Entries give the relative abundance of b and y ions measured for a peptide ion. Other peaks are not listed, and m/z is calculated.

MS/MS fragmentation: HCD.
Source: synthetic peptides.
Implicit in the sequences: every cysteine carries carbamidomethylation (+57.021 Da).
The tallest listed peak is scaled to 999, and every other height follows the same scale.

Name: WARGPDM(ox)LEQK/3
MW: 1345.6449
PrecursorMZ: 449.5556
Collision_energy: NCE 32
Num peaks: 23
147.113 456 y1
259.153 82 y4²⁺
275.171 354 y2
332.670 14 y5²⁺
342.167 52 b6²⁺
404.214 147 y3
414.225 36 b3
415.684 68 b7²⁺
438.710 18 y7²⁺
467.221 14 y8²⁺
471.246 50 b4
472.226 63 b8²⁺
517.298 256 y4
545.271 130 y9²⁺
580.790 999 y10²⁺
600.777 16 b10²⁺
664.333 159 y5
683.326 257 b6
779.360 31 y6
830.361 97 b7
933.435 46 y8
943.445 37 b8
1072.488 24 b9

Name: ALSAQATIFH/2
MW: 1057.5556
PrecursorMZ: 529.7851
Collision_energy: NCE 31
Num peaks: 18
156.077 617 y1
185.128 846 b2
272.160 311 b3
303.145 811 y2
343.198 56 b4
358.690 123 y6²⁺
394.208 51 y7²⁺
416.229 243 y3
437.725 22 y8²⁺
471.256 32 b5
494.267 30 y9²⁺
517.277 327 y4
542.293 28 b6
588.314 616 y5
716.373 343 y6
787.410 334 y7
874.442 999 y8
987.526 10 y9

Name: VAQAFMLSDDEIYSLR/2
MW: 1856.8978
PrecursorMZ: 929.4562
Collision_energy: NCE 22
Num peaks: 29
171.113 37 b2
175.119 87 y1
288.203 49 y2
299.171 235 b3
370.208 283 b4
375.235 246 y3
517.277 316 b5
538.298 289 y4
549.259 29 y9²⁺
648.317 352 b6
651.382 83 y5
744.856 16 y12²⁺
761.401 404 b7
780.425 50 y6
844.403 262 y14²⁺
848.433 99 b8
879.922 50 y15²⁺
895.452 105 y7
963.460 43 b9
1010.479 294 y8
1078.487 18 b10
1097.511 999 y9
1207.530 51 b11
1210.595 547 y10
1320.614 110 b12
1341.635 441 y11
1483.677 50 b13
1488.704 221 y12
1559.741 112 y13

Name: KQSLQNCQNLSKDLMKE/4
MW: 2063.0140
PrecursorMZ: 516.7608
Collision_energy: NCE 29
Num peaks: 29
148.060 999 y1
257.161 175 b2
276.155 269 y2
293.171 83 b5²⁺
344.193 315 b3
350.193 83 b6²⁺
382.205 35 y6²⁺
407.196 120 y3
425.721 120 y7²⁺
430.208 69 b7²⁺
455.888 96 y11³⁺
457.277 497 b4
482.263 145 y8²⁺
493.903 20 y12³⁺
494.237 30 b8²⁺
520.280 88 y4
539.284 269 y9²⁺
551.259 26 b9²⁺
553.282 29 b14³⁺
585.336 188 b5
603.313 222 y10²⁺
635.307 122 y5
639.661 35 b16³⁺
683.329 294 y11²⁺
699.378 74 b6
740.350 392 y12²⁺
763.402 47 y6
804.379 45 y13²⁺
850.434 100 y7

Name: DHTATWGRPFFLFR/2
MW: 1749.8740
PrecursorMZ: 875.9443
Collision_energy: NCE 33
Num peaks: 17
175.119 192 y1
253.093 242 b2
322.187 20 y2
354.141 91 b3
425.178 42 b4
435.271 16 y3
526.226 30 b5
613.335 14 y9²⁺
663.859 14 y10²⁺
699.378 13 y11²⁺
715.354 15 b12²⁺
749.901 49 y12²⁺
818.431 999 y13²⁺
826.461 122 y6
925.427 51 b8
1316.617 14 b11
1576.770 20 b13

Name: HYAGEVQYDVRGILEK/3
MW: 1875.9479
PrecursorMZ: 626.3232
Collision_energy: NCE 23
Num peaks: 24
147.113 143 y1
276.155 37 y2
301.130 446 b2
372.167 29 b3
389.239 30 y3
407.761 397 y7²⁺
429.188 28 b4
474.714 11 b8²⁺
558.231 54 b5
610.835 25 y10²⁺
657.299 40 b6
659.812 33 b11²⁺
660.370 70 y11²⁺
724.891 248 y12²⁺
744.865 67 b13²⁺
753.402 148 y13²⁺
785.358 31 b7
788.920 999 y14²⁺
801.407 116 b14²⁺
814.515 28 y7
865.928 259 b15²⁺
870.452 495 y15²⁺
1063.448 118 b9
1092.605 36 y9

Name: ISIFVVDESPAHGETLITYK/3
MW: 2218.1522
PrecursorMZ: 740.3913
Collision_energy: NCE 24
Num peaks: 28
147.113 26 y1
201.123 239 b2
310.176 30 y2
314.207 113 b3
411.224 68 y3
461.276 108 b4
524.308 15 y4
531.285 27 y9²⁺
560.344 69 b5
615.330 107 y11²⁺
658.846 122 y12²⁺
723.367 121 y13²⁺
738.440 7 y6
774.440 7 b7
780.881 423 y14²⁺
830.415 999 y15²⁺
867.482 7 y7
879.949 727 y16²⁺
903.482 7 b8
924.504 46 y8
953.483 792 y17²⁺
1010.025 228 y18²⁺
1053.541 210 y19²⁺
1061.563 15 y9
1229.652 46 y11
1316.684 12 y12
1445.727 8 y13
1560.754 8 y14

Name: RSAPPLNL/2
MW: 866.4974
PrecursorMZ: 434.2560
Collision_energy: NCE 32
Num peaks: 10
132.102 115 y1
206.619 321 b4²⁺
244.140 16 b2
246.145 124 y2
255.145 91 b5²⁺
315.178 999 b3
412.230 310 b4
509.283 39 b5
622.367 463 b6
736.410 176 b7

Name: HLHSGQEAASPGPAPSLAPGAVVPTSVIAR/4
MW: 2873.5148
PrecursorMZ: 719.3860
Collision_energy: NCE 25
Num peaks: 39
175.119 31 y1
372.224 325 y7²⁺
421.758 57 y8²⁺
430.704 31 b8²⁺
447.550 16 b14³⁺
466.223 61 b9²⁺
509.739 103 b10²⁺
545.341 30 y5
546.606 21 b17³⁺
570.285 83 b18³⁺
583.848 220 y12²⁺
586.776 40 b12²⁺
619.367 25 y13²⁺
621.643 31 b20³⁺
645.322 68 b21³⁺
646.388 54 y6
670.821 128 b14²⁺
678.345 37 b22³⁺
743.441 999 y7
762.863 35 b16²⁺
789.364 18 b7
806.412 39 b26³⁺
819.405 106 b17²⁺
839.435 67 b27³⁺
842.509 144 y8
854.924 462 b18²⁺
860.401 31 b8
929.033 49 y20²⁺
931.438 70 b9
931.961 64 b20²⁺
941.578 76 y9
967.479 258 b21²⁺
972.549 25 y21²⁺
1017.014 193 b22²⁺
1018.470 105 b10
1066.548 71 b23²⁺
1166.689 124 y12
1340.634 44 b14
1708.840 18 b18